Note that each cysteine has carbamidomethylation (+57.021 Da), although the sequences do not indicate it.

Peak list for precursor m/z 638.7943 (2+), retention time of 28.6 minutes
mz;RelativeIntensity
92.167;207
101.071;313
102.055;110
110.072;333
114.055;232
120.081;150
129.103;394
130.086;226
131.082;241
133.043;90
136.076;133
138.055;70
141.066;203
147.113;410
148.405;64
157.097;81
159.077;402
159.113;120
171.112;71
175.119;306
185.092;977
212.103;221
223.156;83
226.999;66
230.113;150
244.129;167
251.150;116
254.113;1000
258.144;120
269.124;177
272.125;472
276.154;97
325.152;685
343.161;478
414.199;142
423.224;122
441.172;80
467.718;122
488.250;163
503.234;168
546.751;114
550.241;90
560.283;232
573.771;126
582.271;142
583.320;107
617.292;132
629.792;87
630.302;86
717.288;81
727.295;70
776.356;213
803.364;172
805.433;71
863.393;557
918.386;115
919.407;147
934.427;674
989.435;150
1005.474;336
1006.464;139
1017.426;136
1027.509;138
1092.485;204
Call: (+42.01)-AASAASSEHFEK
Certainty: very strong, 99%
Modifications: acetylation on the N-terminus
Elemental formula: C54H81N15O21
Monoisotopic mass: 1275.5731 Da
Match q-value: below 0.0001
Species: Mus musculus
Residues the ladder does not order: S7-E8
Labelled peaks: {"102.055": "imm. E", "110.072": "imm. H", "114.055": "b1", "120.081": "imm. F", "129.103": "y1-H2O", "130.086": "y1-NH3", "131.082": "int AS-CO", "141.066": "int AS-H2O", "147.113": "y1", "157.097": "a2", "159.077": "int AS", "185.092": "b2", "212.103": "int ASA-H2O", "230.113": "int ASA", "244.129": "a3", "254.113": "b3-H2O", "258.144": "y2-H2O", "272.125": "b3", "276.154": "y2", "325.152": "b4-H2O", "343.161": "b4", "414.199": "b5", "423.224": "y3", "441.172": "int SSEH", "467.718": "y8(2+)", "503.234": "y9(2+)", "546.751": "y10(2+)", "560.283": "y4", "582.271": "y11(2+)", "629.792": "prec-H2O(2+)", "776.356": "y6", "863.393": "y7", "934.427": "y8", "1005.474": "y9", "1092.485": "y10"}

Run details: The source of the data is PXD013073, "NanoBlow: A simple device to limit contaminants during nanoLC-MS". This sample is of Mus musculus origin. Sample conditions: material: brain tryptic digest; dose: 100 ng peptide injected. Peptides were generated by digestion with trypsin. MS/MS on Q Exactive, fragmentation by HCD.